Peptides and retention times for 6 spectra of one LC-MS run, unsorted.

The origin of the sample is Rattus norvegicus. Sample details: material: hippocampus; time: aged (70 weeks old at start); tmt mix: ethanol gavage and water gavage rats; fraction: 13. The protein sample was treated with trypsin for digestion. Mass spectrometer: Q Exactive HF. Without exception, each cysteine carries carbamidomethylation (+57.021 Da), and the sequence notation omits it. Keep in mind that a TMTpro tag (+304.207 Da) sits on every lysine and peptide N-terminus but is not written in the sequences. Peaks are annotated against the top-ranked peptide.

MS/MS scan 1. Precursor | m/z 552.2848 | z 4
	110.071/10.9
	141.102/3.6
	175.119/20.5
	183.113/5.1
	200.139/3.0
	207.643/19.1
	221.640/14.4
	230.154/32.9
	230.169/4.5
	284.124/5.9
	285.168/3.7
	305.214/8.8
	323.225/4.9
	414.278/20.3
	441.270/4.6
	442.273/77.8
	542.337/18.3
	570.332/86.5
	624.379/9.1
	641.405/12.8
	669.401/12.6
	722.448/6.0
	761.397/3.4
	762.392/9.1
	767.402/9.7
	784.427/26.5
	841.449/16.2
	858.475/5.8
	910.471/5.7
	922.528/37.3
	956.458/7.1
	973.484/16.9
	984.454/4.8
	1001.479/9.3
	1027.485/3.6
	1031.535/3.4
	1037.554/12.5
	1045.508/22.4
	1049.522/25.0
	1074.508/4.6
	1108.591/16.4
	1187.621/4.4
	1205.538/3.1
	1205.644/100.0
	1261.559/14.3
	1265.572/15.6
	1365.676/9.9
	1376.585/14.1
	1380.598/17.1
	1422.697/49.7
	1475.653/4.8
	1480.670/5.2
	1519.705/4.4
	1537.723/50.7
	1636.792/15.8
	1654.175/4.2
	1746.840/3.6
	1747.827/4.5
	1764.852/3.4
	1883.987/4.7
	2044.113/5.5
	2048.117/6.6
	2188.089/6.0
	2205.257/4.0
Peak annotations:
| m/z | ion |
|---|---|
| 175.119 | y1 |
| 722.448 | y3 |
| 922.528 | y5 |
| 1037.554 | y6 |
| 1108.591 | y7 |
| 1205.644 | y8 |
| 1365.676 | y9 |
| 1422.697 | y10 |
| 1537.723 | y11 |
| 1636.792 | y12 |
| 1764.852 | y13 |
| 442.273 | b1 |
| 221.640 | b1 2+ |
| 570.332 | b2 |
| 669.401 | b3 |
| 784.427 | b4 |
| 841.449 | b5 |
| 1001.479 | b6 |
| 1519.705 | y11-H2O |
| 1746.840 | y13-H2O |
| 1747.827 | y13-NH3 |
| 767.402 | b4-NH3 |
| 984.454 | b6-NH3 |
| 414.278 | a1 |
| 542.337 | a2 |
| 641.405 | a3 |
| 973.484 | a6 |
| 284.124 | internal PAD |
| 110.071 | H immonium |
| 305.214 | whole tag |
Interpretation: HQVN(deam)GCPADAEKDR
Estimated confidence: firm
Retention time: 24.0 min

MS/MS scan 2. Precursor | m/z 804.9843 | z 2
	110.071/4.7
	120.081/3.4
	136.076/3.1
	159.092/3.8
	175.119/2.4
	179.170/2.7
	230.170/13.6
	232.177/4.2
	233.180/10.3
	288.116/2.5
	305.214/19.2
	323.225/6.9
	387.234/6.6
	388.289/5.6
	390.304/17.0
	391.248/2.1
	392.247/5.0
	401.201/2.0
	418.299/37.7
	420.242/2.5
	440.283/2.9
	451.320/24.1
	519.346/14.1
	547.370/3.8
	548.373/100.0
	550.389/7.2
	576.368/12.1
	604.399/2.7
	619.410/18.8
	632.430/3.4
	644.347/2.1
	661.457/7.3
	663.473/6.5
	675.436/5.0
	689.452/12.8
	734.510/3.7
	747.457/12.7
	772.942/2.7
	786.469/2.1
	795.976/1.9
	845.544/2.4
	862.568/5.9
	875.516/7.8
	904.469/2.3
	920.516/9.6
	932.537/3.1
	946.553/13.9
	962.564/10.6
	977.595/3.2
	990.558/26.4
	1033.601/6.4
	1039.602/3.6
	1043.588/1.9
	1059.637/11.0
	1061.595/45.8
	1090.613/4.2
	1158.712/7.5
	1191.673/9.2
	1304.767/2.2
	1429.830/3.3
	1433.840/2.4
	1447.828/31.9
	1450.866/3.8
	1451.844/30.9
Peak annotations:
| m/z | ion |
|---|---|
| 451.320 | y1 |
| 548.373 | y2 |
| 619.410 | y3 |
| 920.516 | y5 |
| 1033.601 | y6 |
| 1090.613 | y7 |
| 1191.673 | y8 |
| 418.299 | b1 |
| 519.346 | b2 |
| 576.368 | b3 |
| 689.452 | b4 |
| 990.558 | b6 |
| 1061.595 | b7 |
| 786.469 | b5-H2O |
| 1043.588 | b7-H2O |
| 390.304 | a1 |
| 661.457 | a4 |
| 962.564 | a6 |
| 795.976 | p-H2O 2+ |
| 159.092 | W immonium |
| 305.214 | whole tag |
Interpretation: ITGIDWAPK
Estimated confidence: firm
Retention time: 77.2 min

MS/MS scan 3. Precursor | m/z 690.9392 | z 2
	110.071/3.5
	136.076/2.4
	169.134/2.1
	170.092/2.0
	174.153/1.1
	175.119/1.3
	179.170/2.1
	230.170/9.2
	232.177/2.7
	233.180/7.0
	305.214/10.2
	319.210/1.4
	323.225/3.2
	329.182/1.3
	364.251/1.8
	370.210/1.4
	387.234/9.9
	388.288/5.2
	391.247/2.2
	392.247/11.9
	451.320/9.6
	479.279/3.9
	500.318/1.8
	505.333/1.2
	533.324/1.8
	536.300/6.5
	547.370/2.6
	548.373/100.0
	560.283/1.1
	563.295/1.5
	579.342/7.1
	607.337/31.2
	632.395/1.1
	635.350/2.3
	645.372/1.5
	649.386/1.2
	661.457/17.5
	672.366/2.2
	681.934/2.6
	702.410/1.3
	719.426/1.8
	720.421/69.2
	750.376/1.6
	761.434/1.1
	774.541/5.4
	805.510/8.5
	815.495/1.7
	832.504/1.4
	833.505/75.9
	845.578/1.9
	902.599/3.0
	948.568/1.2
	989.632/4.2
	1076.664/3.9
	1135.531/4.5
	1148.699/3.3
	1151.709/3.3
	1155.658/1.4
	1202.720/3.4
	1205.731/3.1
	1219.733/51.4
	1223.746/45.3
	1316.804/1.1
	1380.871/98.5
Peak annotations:
| m/z | ion |
|---|---|
| 451.320 | y1 |
| 548.373 | y2 |
| 661.457 | y3 |
| 774.541 | y4 |
| 845.578 | y5 |
| 902.599 | y6 |
| 989.632 | y7 |
| 392.247 | b1 |
| 479.279 | b2 |
| 536.300 | b3 |
| 607.337 | b4 |
| 720.421 | b5 |
| 833.505 | b6 |
| 702.410 | b5-H2O |
| 815.495 | b6-H2O |
| 364.251 | a1 |
| 579.342 | a4 |
| 805.510 | a6 |
| 681.934 | p-H2O 2+ |
| 1380.871 | p |
| 329.182 | internal SGAL |
| 305.214 | whole tag |
Interpretation: SSGALLPK
Estimated confidence: firm
Retention time: 53.4 min

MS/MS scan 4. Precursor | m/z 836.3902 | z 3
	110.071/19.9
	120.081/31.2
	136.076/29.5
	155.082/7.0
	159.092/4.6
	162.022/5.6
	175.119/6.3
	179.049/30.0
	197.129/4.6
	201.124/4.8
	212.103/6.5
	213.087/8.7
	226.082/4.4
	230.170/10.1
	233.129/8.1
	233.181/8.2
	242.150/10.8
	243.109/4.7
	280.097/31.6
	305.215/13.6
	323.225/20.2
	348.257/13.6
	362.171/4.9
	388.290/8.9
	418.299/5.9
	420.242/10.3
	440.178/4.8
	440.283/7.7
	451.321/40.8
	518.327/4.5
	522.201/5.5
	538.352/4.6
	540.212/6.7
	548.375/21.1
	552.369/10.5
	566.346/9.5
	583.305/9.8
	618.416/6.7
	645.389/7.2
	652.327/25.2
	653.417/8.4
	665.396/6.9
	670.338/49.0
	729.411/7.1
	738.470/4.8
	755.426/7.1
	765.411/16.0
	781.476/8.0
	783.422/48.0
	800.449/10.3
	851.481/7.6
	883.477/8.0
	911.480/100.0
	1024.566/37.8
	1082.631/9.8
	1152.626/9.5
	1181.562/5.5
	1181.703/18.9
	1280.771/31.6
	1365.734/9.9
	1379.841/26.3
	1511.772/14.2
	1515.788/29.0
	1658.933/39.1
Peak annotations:
| m/z | ion |
|---|---|
| 179.049 | y1 |
| 280.097 | y2 |
| 540.212 | y4 |
| 420.242 | b1 |
| 583.305 | b2 |
| 670.338 | b3 |
| 783.422 | b4 |
| 911.480 | b5 |
| 1024.566 | b6 |
| 1152.626 | b7 |
| 1365.734 | b9 |
| 522.201 | y4-H2O |
| 652.327 | b3-H2O |
| 765.411 | b4-H2O |
| 755.426 | a4 |
| 155.082 | internal GP |
| 201.124 | internal SL |
| 242.150 | internal LQ |
| 243.109 | internal QN |
| 362.171 | internal PYT |
| 136.076 | Y immonium |
| 305.215 | whole tag |
Interpretation: DYSLQIQNVDVTDDGPYTC
Estimated confidence: firm
Retention time: 88.9 min

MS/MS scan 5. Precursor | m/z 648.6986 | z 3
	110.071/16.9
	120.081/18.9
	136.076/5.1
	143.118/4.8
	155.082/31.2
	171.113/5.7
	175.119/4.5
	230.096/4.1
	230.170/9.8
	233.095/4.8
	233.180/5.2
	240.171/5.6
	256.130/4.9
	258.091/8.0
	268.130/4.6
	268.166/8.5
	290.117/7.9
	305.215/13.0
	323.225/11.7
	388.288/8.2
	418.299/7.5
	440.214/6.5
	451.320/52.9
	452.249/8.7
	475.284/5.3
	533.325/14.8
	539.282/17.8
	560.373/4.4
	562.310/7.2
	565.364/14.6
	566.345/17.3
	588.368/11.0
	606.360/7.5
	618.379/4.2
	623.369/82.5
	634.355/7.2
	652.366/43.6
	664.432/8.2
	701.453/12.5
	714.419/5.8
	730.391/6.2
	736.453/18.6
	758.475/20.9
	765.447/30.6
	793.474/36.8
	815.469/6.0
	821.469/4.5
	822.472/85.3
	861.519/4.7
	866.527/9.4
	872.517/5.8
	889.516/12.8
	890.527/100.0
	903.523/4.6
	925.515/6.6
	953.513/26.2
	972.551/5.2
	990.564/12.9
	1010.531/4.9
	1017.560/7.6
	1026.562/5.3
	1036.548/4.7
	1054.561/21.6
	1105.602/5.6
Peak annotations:
| m/z | ion |
|---|---|
| 451.320 | y1 |
| 566.345 | y2 |
| 623.369 | y3 |
| 736.453 | y4 |
| 793.474 | y5 |
| 890.527 | y6 |
| 452.249 | b1 |
| 539.282 | b2 |
| 652.366 | b3 |
| 765.447 | b4 |
| 822.472 | b5 |
| 953.513 | b6 |
| 1054.561 | b7 |
| 872.517 | y6-H2O |
| 475.284 | b2-CH4SO |
| 588.368 | b3-CH4SO |
| 634.355 | b3-H2O |
| 701.453 | b4-CH4SO |
| 758.475 | b5-CH4SO |
| 889.516 | b6-CH4SO |
| 990.564 | b7-CH4SO |
| 1036.548 | b7-H2O |
| 925.515 | a6 |
| 1026.562 | a7 |
| 143.118 | internal LG-CO |
| 155.082 | internal PG |
| 171.113 | internal LG |
| 233.095 | internal MT |
| 256.130 | internal TPG |
| 268.166 | internal PGL |
| 290.117 | internal GMT |
| 440.214 | internal PGLGD |
| 305.215 | whole tag |
Interpretation: M(ox)SILGMTPGLGDK
Estimated confidence: firm
Retention time: 77.6 min

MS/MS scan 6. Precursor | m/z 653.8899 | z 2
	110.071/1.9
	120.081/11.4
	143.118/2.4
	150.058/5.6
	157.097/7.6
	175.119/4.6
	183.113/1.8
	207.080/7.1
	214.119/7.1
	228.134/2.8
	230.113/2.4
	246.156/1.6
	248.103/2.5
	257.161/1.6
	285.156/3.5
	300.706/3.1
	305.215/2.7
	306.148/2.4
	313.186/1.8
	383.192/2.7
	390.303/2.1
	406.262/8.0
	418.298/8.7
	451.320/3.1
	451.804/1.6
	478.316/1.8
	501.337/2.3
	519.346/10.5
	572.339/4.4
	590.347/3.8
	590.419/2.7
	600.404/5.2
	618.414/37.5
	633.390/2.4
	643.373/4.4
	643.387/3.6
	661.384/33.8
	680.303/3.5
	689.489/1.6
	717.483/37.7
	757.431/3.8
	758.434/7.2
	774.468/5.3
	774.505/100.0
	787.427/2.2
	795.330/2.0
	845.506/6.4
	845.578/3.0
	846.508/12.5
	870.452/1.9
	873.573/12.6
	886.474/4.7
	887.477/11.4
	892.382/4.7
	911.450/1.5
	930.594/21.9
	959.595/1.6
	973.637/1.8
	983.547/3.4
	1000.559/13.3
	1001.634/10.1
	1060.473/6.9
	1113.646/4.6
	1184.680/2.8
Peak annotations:
| m/z | ion |
|---|---|
| 150.058 | y1 |
| 207.080 | y2 |
| 306.148 | y3 |
| 418.298 | b1 |
| 519.346 | b2 |
| 618.414 | b3 |
| 717.483 | b4 |
| 774.505 | b5 |
| 873.573 | b6 |
| 930.594 | b7 |
| 1001.634 | b8 |
| 501.337 | b2-H2O |
| 600.404 | b3-H2O |
| 390.303 | a1 |
| 590.419 | a3 |
| 689.489 | a4 |
| 845.578 | a6 |
| 973.637 | a8 |
| 157.097 | internal VG |
| 214.119 | internal GVG |
| 228.134 | internal VGA |
| 285.156 | internal GVGA |
| 313.186 | internal VGVG |
| 305.215 | whole tag |
Interpretation: ITVVGVGAVGM
Estimated confidence: firm
Retention time: 95.1 min